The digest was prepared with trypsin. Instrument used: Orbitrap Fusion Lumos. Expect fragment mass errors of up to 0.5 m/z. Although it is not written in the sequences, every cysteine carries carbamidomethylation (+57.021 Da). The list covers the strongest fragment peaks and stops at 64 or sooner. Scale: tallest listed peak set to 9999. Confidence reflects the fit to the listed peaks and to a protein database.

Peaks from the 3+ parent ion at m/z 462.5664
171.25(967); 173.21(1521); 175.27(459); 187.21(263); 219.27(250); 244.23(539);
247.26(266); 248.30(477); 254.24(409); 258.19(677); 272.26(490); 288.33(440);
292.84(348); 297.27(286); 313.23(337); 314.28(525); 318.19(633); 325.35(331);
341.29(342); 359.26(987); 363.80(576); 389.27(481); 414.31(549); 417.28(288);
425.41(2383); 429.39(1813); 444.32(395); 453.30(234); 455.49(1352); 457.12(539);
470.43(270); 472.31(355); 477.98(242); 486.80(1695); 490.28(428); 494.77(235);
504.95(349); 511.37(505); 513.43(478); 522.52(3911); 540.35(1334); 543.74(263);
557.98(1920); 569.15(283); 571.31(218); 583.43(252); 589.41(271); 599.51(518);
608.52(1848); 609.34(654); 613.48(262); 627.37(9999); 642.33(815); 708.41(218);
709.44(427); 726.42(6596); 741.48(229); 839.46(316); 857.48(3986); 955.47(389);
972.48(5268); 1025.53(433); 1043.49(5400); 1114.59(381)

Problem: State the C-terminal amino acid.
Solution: Arginine, written R.

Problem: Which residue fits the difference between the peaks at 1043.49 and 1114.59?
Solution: A gap of 71.10 fits alanine (A), residue mass 71.04.

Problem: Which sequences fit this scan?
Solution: GITAADMVSDHIR
Certainty: high, 99%

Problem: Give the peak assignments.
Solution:
171.25  b(2)
175.27  y(1)
244.23  a(3)
254.24  b(3)-H2O
272.26  b(3)
288.33  y(2)
363.80  y(6)^2
414.31  b(5)
425.41  y(3)
429.39  y(7)^2
472.31  b(10)-H2O^2
486.80  y(8)^2
522.52  y(9)^2
540.35  y(4)
557.98  y(10)^2
608.52  y(11)^2
627.37  y(5)
642.33  b(7)-H2O
708.41  y(6)-H2O
709.44  y(6)-NH3
726.42  y(6)
839.46  y(7)-H2O
857.48  y(7)
955.47  y(8)-NH3
972.48  y(8)
1025.53  y(9)-H2O
1043.49  y(9)
1114.59  y(10)

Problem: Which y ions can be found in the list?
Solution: y1, y2, y3, y4, y5, y6, y7, y8, y9, y10 and y11.

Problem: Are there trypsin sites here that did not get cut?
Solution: None were missed.